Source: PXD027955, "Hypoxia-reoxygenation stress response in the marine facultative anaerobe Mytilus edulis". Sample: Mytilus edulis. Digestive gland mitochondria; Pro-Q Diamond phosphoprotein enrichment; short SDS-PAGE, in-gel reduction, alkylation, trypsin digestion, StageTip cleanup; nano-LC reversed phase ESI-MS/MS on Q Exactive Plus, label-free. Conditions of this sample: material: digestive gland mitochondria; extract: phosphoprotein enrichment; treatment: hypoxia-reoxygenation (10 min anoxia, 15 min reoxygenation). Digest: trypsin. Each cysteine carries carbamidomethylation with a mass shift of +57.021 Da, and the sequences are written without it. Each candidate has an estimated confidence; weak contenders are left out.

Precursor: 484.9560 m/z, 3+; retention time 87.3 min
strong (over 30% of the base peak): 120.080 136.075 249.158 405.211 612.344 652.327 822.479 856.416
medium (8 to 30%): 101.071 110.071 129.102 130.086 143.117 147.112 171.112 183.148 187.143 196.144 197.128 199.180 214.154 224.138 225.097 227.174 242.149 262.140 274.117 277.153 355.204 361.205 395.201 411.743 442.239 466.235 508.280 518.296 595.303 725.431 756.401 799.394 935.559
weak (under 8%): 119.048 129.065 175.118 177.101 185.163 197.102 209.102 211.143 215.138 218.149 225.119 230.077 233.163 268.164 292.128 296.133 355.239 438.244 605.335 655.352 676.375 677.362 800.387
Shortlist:
#1 YLQIIPLGISHAK (prob. 99%)
Chemical formula: C69H113N17O17; Error: -2.7 ppm; Source protein: Oxysterol-binding protein (MEDL_33886, A0A8S3SNY9); Neutral mass: 1451.846 Da; Order taken from the database: Y1-L2, G8-I9
Ion assignments: 101.071 [imm Q], 110.071 [imm H], 129.102 [y1-H2O], 130.086 [y1-NH3], 136.075 [imm Y], 147.112 [y1], 183.148 [IP-CO internal], 197.102 [SH-CO internal], 199.180 [II-CO internal], 209.102 [HA internal], 211.143 [IP internal], 214.154 [LQ-CO internal], 218.149 [y2], 225.097 [SH internal], 227.174 [II internal], 242.149 [LQ internal], 249.158 [a2], 268.164 [PLG internal], 277.153 [b2], 296.133 [SHA internal], 355.204 [y3], 395.201 [GISH internal], 405.211 [b3], 411.743 [y8^2], 442.239 [y4], 518.296 [b4], 605.335 [PLGISH internal], 612.344 [y6], 725.431 [y7], 822.479 [y8], 935.559 [y9]
Further peaks fit a co-eluting peptide: LGFGSFVDK, 2+, precursor 485.25. Ions: 171.112 [b2], 262.140 [y2], 361.205 [y3], 595.303 [y5], 652.327 [y6], 799.394 [y7], 856.416 [y8]